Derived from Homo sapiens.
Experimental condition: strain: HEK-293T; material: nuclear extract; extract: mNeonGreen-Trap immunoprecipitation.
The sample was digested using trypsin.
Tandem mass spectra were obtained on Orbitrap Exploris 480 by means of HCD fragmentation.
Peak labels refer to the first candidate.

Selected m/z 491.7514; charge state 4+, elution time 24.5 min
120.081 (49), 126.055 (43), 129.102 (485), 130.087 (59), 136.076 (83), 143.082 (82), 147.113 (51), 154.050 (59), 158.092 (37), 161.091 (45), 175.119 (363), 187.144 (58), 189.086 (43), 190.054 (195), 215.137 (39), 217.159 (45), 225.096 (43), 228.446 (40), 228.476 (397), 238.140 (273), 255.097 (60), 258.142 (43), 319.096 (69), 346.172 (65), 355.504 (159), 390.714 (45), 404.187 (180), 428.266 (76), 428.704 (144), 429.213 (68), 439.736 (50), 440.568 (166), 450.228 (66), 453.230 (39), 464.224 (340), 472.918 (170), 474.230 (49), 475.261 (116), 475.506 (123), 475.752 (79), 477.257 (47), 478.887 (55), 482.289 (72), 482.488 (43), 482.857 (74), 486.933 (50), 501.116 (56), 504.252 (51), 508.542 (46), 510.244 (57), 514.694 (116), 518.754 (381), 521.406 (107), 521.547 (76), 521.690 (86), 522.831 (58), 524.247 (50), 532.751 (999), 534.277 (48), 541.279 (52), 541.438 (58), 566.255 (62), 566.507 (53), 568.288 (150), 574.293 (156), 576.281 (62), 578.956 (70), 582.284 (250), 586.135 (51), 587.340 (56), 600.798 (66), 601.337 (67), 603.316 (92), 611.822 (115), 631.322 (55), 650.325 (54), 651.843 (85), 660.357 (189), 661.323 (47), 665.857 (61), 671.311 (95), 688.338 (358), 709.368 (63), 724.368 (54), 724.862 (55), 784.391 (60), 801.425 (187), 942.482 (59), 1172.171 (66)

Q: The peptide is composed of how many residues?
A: Peptide length = 17 residues.

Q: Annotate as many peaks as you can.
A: 175.119 = y1 +R; 404.187 = y3 +ND; 574.293 = y5 +GI; 688.338 = y6 +N; 801.425 = y7 +L; 428.704 = b7^2+; 464.224 = b8^2+ +A; 532.751 = b9^2+ +H; 355.504 = b9^3+; 582.284 = b10^2+ +V; 724.368 = b13^2+ +LNG; 158.092 = y1-NH3; 671.311 = y6-NH3; 784.391 = y7-NH3; 524.247 = b9-NH3^2+

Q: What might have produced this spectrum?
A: RNEGRNEAHVLNGINDR
Estimated confidence: secure